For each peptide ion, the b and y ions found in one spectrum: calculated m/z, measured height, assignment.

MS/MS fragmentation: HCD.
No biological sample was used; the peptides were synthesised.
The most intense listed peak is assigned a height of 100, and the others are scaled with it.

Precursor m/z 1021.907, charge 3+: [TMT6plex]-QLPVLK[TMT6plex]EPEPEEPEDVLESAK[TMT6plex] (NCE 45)
- 358.229/100 <b1>
- 376.276/25 <y1>
- 447.313/13 <y2>
- 471.313/47 <b2>
- 534.345/26 <y3>
- 568.366/8 <b3>
- 569.392/5 <b6^2>
- 633.913/7 <b7^2>
- 663.387/16 <y4>
- 667.434/26 <b4>
- 682.439/1 <b8^2>
- 746.961/5 <b9^2>
- 776.472/14 <y5>
- 780.518/12 <b5>
- 795.487/1 <b10^2>
- 875.540/9 <y6>
- 924.530/2 <b12^2>
- 990.567/5 <y7>
- 1095.091/1 <b15^2>
- 1119.609/2 <y8>
- 1137.776/3 <b6>
- 1216.662/9 <y9>
- 1266.819/3 <b7>
- 1571.800/2 <y12>

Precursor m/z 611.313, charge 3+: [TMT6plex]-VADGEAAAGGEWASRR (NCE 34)
- 166.114/2 <y2^2>
- 175.119/39 <y1>
- 245.148/4 <y4^2>
- 329.239/21 <b1>
- 338.188/51 <y5^2>
- 400.276/7 <b2>
- 402.709/4 <y6^2>
- 418.252/3 <y3>
- 431.220/5 <y7^2>
- 459.731/11 <y8^2>
- 489.289/6 <y4>
- 495.249/11 <y9^2>
- 515.303/44 <b3>
- 530.768/8 <y10^2>
- 566.286/52 <y11^2>
- 572.324/11 <b4>
- 630.808/2 <y12^2>
- 659.318/100 <y13^2>
- 675.369/7 <y5>
- 701.367/53 <b5>
- 716.832/7 <y14^2>
- 752.350/29 <y15^2>
- 772.404/33 <b6>
- 829.410/24 <b15^2>
- 843.441/18 <b7>
- 861.433/1 <y7>
- 914.478/5 <b8>
- 971.500/3 <b9>
- 989.491/3 <y9>
- 1028.521/2 <b10>
- 1157.564/8 <b11>

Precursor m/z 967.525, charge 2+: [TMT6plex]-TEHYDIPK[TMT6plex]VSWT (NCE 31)
- 331.218/10 <b1>
- 460.260/28 <b2>
- 597.319/23 <b3>
- 721.906/35 <b8^2>
- 737.898/4 <y10^2>
- 760.383/12 <b4>
- 771.440/41 <b9^2>
- 814.956/30 <b10^2>
- 849.503/4 <y5>
- 875.410/100 <b5>
- 907.996/24 <b11^2>
- 946.556/78 <y6>
- 988.494/46 <b6>
- 1059.640/43 <y7>
- 1085.547/3 <b7>
- 1174.667/19 <y8>
- 1337.730/17 <y9>
- 1474.789/16 <y10>
- 1603.832/5 <y11>

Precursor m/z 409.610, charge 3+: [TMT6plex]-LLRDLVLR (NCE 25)
- 175.119/71 <y1>
- 194.139/4 <y3^2>
- 250.681/3 <y4^2>
- 288.203/45 <y2>
- 306.723/46 <b3^2>
- 308.195/2 <y5^2>
- 343.254/27 <b1>
- 364.237/99 <b4^2>
- 386.245/10 <y6^2>
- 387.271/62 <y3>
- 420.779/24 <b5^2>
- 442.787/11 <y7^2>
- 470.313/90 <b6^2>
- 500.355/57 <y4>
- 526.855/100 <b7^2>
- 615.382/48 <y5>
- 939.619/9 <b6>

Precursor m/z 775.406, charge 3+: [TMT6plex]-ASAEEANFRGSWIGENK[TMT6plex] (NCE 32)
- 301.207/54 <b1>
- 376.276/44 <y1>
- 388.239/33 <b2>
- 459.276/33 <b3>
- 490.319/51 <y2>
- 588.319/69 <b4>
- 603.309/12 <b9^2>
- 619.361/15 <y3>
- 676.383/100 <y4>
- 717.362/75 <b5>
- 788.399/42 <b6>
- 789.467/31 <y5>
- 804.428/23 <y12^2>
- 868.950/7 <y13^2>
- 902.442/55 <b7>
- 1012.505/10 <y16^2>
- 1049.510/20 <b8>
- 1119.600/31 <y8>
- 1262.633/7 <b10>

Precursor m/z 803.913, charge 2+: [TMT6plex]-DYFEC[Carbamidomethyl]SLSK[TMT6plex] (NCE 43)
- 345.197/100 <b1>
- 376.276/23 <y1>
- 463.308/27 <y2>
- 508.260/40 <b2>
- 576.392/8 <y3>
- 655.329/21 <b3>
- 663.424/9 <y4>
- 784.371/22 <b4>
- 823.455/7 <y5>
- 944.402/9 <b5>
- 952.497/4 <y6>
- 1031.434/7 <b6>
- 1099.566/2 <y7>
- 1144.518/1 <b7>
- 1262.629/1 <y8>

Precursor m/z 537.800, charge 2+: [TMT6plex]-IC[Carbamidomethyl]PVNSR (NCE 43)
- 175.119/42 <y1>
- 262.151/12 <y2>
- 286.661/2 <y5^2>
- 343.254/41 <b1>
- 376.194/9 <y3>
- 503.285/100 <b2>
- 572.315/34 <y5>
- 600.338/7 <b3>
- 699.406/19 <b4>
- 732.346/37 <y6>
- 813.449/11 <b5>

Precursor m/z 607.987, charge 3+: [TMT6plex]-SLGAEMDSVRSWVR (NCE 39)
- 175.119/69 <y1>
- 274.187/4 <y2>
- 317.202/17 <b1>
- 401.738/4 <y6^2>
- 445.254/100 <y7^2>
- 460.267/6 <y3>
- 487.308/21 <b3>
- 502.767/2 <y8^2>
- 547.299/21 <y4>
- 558.345/31 <b4>
- 568.287/21 <y9^2>
- 638.332/6 <b10^2>
- 681.848/8 <b11^2>
- 687.387/52 <b5>
- 696.838/6 <y12^2>
- 753.380/8 <y13^2>
- 774.888/17 <b12^2>
- 818.428/4 <b6>
- 824.422/15 <b13^2>
- 889.500/2 <y7>
- 933.455/19 <b7>
- 1020.487/4 <b8>
- 1119.555/2 <b9>

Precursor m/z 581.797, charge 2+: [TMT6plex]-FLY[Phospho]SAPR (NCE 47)
- 175.119/88 <y1>
- 272.172/87 <y2>
- 343.209/20 <y3>
- 377.239/100 <b1>
- 430.241/17 <y4>
- 490.323/96 <b2>
- 673.271/10 <y5>
- 733.352/38 <b3>
- 786.355/12 <y6>
- 820.384/26 <b4>
- 891.422/3 <b5>

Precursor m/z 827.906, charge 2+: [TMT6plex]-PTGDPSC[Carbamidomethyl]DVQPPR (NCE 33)
- 175.119/3 <y1>
- 272.172/1 <y2>
- 369.224/17 <y3>
- 428.271/5 <b2>
- 485.292/3 <b3>
- 497.283/3 <y4>
- 596.352/34 <y5>
- 600.319/100 <b4>
- 711.378/2 <y6>
- 784.404/2 <b6>
- 871.409/1 <y7>
- 1055.494/68 <y9>
- 1059.461/17 <b8>
- 1158.530/3 <b9>
- 1170.521/1 <y10>
- 1227.542/2 <y11>
- 1286.588/10 <b10>
- 1328.590/1 <y12>

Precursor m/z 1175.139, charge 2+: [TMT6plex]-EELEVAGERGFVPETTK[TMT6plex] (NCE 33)
- 359.213/21 <b1>
- 376.276/50 <y1>
- 477.323/18 <y2>
- 488.255/38 <b2>
- 578.371/37 <y3>
- 601.339/16 <b3>
- 632.367/7 <y9^2>
- 650.341/3 <b10^2>
- 696.888/2 <y10^2>
- 723.875/6 <b11^2>
- 725.399/3 <y11^2>
- 730.382/56 <b4>
- 760.917/4 <y12^2>
- 773.409/5 <b12^2>
- 804.466/100 <y5>
- 810.451/18 <y13^2>
- 829.450/30 <b5>
- 886.457/11 <b14^2>
- 900.488/21 <b6>
- 903.535/10 <y6>
- 931.515/17 <y15^2>
- 957.509/8 <b7>
- 996.036/18 <y16^2>
- 1050.603/4 <y7>
- 1086.552/13 <b8>
- 1107.625/21 <y8>
- 1242.653/13 <b9>
- 1263.726/9 <y9>
- 1446.743/7 <b11>
- 1449.790/8 <y11>
- 1520.827/12 <y12>
- 1545.811/19 <b12>
- 1619.895/8 <y13>
- 1748.938/6 <y14>
- 1771.906/12 <b14>
- 1862.022/5 <y15>
- 1991.065/5 <y16>